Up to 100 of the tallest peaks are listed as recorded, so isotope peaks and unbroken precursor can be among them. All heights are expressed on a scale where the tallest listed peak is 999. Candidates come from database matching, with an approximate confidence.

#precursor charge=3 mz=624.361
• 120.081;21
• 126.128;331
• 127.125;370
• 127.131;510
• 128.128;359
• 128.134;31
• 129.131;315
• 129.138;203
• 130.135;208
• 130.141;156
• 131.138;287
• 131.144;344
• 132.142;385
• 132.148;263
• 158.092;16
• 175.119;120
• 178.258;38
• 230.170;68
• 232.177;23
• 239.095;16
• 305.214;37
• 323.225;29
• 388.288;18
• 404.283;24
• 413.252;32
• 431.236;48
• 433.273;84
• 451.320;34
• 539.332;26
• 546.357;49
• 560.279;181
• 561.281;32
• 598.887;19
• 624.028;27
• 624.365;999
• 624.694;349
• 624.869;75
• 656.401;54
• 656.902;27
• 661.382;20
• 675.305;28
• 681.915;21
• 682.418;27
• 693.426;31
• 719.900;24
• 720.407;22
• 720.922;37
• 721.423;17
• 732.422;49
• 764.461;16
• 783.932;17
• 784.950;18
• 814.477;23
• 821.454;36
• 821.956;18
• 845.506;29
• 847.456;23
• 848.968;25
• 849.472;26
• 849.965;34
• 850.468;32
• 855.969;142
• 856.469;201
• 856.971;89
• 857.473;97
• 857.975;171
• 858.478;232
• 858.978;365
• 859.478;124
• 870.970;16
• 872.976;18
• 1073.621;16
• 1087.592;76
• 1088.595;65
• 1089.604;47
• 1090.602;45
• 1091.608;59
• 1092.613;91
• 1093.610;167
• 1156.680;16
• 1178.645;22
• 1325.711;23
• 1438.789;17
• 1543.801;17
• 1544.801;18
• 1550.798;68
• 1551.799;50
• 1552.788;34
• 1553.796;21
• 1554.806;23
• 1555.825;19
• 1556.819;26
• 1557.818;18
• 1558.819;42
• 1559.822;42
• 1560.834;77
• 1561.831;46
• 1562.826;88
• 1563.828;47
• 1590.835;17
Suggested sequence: (+304.21)-QLFAK(+304.21)DEQQR
How sure: firm, 99%
Mods: a TMTpro tag on the N-terminus and a TMTpro tag on K5
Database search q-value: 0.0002
Source protein: Complex I assembly factor TIMMDC1, mitochondrial (Timmdc1, Q8BUY5)
Species: Mus musculus
Observed mass: 1870.061 Da
Residues whose order the peaks leave open: none
Peak annotations:
* 120.08 = F immonium
* 126.13 = reporter
* 127.13 = reporter
* 127.13 = reporter
* 128.13 = reporter
* 128.13 = reporter
* 129.13 = reporter
* 129.14 = reporter
* 130.14 = reporter
* 130.14 = reporter
* 131.14 = reporter
* 131.14 = reporter
* 132.14 = reporter
* 132.15 = reporter
* 158.09 = y1-NH3
* 175.12 = y1
* 305.21 = tag ion
* 431.24 = y3
* 433.27 = b1
* 546.36 = b2
* 560.28 = y4
* 561.28 = y4 M+1
* 598.89 = b5++
* 656.40 = b6++
* 656.90 = b6++ M+1
* 675.31 = y5
* 693.43 = b3
* 719.90 = y9++
* 720.41 = y9++ M+1
* 720.92 = b7++
* 721.42 = b7++ M+1
* 764.46 = b4
* 784.95 = b8++
* 1178.65 = y7
* 1325.71 = y8
* 1438.79 = y9
Likely interfering peptide: (+304.21)-ENIAIVER (2+, m/z 624.37): b3 661.38, b4 732.42, y7 814.48, b5 845.51, b7 1073.62

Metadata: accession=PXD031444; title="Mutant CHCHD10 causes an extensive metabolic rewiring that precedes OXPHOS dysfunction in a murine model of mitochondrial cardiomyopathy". Sample species: Mus musculus. Recorded for this sample: material: heart. Digestion protease: trypsin. Spectra from Orbitrap Fusion Lumos, fragmentation method HCD.